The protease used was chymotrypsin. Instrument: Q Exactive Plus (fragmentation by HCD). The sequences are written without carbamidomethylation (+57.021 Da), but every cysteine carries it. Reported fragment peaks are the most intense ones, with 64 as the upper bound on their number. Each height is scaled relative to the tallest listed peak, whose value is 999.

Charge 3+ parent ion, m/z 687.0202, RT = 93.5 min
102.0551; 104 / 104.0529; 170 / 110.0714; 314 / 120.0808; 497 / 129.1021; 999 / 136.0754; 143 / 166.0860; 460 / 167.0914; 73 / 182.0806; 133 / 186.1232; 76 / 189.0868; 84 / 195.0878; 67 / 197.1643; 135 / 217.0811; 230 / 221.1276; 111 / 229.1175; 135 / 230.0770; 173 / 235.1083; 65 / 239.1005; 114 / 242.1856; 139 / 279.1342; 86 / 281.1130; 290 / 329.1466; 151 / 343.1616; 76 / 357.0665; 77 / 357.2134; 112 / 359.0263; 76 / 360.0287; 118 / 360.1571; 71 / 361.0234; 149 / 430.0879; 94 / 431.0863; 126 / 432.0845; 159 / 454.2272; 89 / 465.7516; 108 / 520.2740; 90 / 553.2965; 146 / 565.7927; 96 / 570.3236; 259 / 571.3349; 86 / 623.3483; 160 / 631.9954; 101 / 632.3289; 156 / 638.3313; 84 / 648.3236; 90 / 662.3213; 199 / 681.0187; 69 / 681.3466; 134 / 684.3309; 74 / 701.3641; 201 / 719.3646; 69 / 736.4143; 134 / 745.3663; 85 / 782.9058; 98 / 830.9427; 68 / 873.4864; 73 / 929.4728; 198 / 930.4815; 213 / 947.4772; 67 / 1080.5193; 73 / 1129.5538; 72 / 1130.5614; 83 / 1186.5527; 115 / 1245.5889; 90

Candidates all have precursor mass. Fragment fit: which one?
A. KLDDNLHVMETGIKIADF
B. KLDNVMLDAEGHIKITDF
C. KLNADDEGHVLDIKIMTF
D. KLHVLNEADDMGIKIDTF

Choose B, KLDNVMLDAEGHIKITDF. Totals of matched b and y ions: 5 for A, 18 for B, 3 for C and 7 for D.

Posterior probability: 99%
Explained peaks: 102.0551 -> Imm-E, 104.0529 -> Imm-M, 110.0714 -> Imm-H, 120.0808 -> Imm-F, 166.0860 -> y1, 167.0914 -> int(GH-CO), 189.0868 -> int(TD-CO), 195.0878 -> int(GH), 217.0811 -> int(TD), 229.1175 -> int(LD), 230.0770 -> int(DN), 242.1856 -> b2, 281.1130 -> y2, 329.1466 -> int(DNV), 343.1616 -> int(LDN), 357.2134 -> b3, 360.1571 -> int(MLD), 454.2272 -> b4-NH3, 465.7516 -> y8++, 553.2965 -> b5-NH3, 565.7927 -> y10++, 570.3236 -> b5, 623.3483 -> y5, 662.3213 -> b12++, 681.0187 -> p-H2O+++, 681.3466 -> p-NH3+++, 684.3309 -> b6-NH3, 701.3641 -> b6, 736.4143 -> y6, 745.3663 -> y13++, 782.9058 -> b14++, 830.9427 -> b15-NH3++, 873.4864 -> y7, 929.4728 -> b8, 930.4815 -> b8 M+1, 947.4772 -> b17++, 1129.5538 -> b10, 1130.5614 -> b10 M+1, 1245.5889 -> y11